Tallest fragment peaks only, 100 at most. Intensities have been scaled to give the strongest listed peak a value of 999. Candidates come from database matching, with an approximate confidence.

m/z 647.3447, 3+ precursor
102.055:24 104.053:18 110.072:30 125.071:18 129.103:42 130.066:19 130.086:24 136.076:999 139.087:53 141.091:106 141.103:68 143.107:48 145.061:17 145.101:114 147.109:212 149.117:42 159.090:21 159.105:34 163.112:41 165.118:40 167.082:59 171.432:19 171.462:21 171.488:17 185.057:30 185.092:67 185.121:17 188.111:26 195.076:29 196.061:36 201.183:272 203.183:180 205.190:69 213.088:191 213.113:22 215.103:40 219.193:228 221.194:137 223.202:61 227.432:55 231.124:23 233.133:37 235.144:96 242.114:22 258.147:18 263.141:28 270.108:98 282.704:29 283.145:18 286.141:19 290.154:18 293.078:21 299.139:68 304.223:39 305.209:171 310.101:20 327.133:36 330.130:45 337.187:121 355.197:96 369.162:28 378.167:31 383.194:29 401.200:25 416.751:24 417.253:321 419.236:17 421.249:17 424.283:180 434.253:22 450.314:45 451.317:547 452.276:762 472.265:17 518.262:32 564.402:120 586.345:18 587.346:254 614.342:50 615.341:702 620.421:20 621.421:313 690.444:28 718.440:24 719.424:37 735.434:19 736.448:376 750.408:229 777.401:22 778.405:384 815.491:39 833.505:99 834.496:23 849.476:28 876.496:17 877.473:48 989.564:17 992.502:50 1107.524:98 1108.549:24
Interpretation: (+304.21)-FYYVDDPDGLK(+304.21)
How sure: very high
Precursor error: -3.4 ppm
Backbone bonds with an ion: 10 of 10
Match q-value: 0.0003
Precursor neutral mass: 1939.012 Da
Stretches of unproven order: none
Ions assigned: 451.317 (y1 +K(+304.21)), 564.402 (y2 +L), 282.704 (y2 2+), 621.421 (y3 +G), 736.448 (y4 +D), 833.505 (y5 +P), 417.253 (y5 2+), 452.276 (b1 +(+304.21)-F), 615.341 (b2 +Y), 778.405 (b3 +Y), 877.473 (b4 +V), 992.502 (b5 +D), 1107.524 (b6 +D), 718.440 (y4-H2O), 719.424 (y4-NH3), 815.491 (y5-H2O), 424.283 (a1), 587.346 (a2), 750.408 (a3), 849.476 (a4), 185.092 (DP-CO internal), 213.088 (DP internal), 215.103 (VD internal), 270.108 (PDG internal), 286.141 (DGL internal), 299.139 (YY-CO internal), 327.133 (YY internal), 330.130 (VDD internal), 378.167 (YVD internal), 136.076 (Y immonium)

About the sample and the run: Biological source: Capra hircus. The sample: strain: Anhui white goat; material: ovary; itraq mix: prepubertal and pubertal ovaries. The peptides come from proteins digested with trypsin. The instrument used was Q Exactive HF.